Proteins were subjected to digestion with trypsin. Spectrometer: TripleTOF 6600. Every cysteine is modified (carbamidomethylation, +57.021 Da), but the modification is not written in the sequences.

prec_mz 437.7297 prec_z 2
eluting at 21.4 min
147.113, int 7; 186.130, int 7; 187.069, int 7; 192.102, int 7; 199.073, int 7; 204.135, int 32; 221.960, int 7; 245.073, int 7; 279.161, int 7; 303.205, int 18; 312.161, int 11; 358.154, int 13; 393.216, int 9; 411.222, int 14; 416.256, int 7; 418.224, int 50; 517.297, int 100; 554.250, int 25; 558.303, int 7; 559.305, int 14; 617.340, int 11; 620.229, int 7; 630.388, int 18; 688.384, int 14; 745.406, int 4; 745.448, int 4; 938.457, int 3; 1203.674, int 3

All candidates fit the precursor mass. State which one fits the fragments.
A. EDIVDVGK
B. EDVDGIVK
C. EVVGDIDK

A
Matches (b and y ions) = 9 for A, 4 for B and 2 for C.

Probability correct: 0.99
Assignments:
517.297  y5
418.224  y4
204.135  y2
554.250  b5-H2O
630.388  y6
303.205  y3
358.154  b3
147.113  y1
245.073  b2
745.406  y7